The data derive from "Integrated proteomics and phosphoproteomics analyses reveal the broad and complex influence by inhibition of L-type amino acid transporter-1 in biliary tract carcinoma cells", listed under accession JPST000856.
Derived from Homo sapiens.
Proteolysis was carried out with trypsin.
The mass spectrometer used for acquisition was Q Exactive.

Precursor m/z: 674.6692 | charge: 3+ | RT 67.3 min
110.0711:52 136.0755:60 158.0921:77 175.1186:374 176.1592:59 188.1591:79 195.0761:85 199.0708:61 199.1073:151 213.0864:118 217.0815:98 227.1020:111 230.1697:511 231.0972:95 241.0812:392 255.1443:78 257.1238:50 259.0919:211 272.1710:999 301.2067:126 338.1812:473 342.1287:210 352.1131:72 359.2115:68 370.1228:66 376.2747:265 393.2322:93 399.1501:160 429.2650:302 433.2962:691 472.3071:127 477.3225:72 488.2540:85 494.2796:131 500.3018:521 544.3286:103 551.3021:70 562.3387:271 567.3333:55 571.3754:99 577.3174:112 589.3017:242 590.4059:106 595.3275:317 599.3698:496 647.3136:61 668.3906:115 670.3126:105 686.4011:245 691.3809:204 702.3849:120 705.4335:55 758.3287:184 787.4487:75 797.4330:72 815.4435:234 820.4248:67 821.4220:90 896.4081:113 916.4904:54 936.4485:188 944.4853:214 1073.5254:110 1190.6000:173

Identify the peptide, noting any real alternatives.
[TMT6plex]-AQAVSEEEEEEEGK[TMT6plex] (99%)

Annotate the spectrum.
[(376.27, "y1"), (433.30, "y2"), (562.34, "y3"), (691.38, "y4"), (820.42, "y5"), (301.21, "b1"), (429.27, "b2"), (500.30, "b3"), (599.37, "b4"), (686.40, "b5"), (815.44, "b6"), (944.49, "b7"), (1073.53, "b8"), (544.33, "y3-H2O"), (668.39, "b5-H2O"), (797.43, "b6-H2O"), (472.31, "a3"), (571.38, "a4"), (787.45, "a6"), (916.49, "a7"), (230.17, "intact tag")]

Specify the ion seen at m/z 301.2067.
The ion b1 accounts for m/z 301.2067: the first residue (A), charge 1+.

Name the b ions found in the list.
b1, b2, b3, b4, b5, b6, b7 and b8.

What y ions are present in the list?
y1, y2, y3, y4 and y5.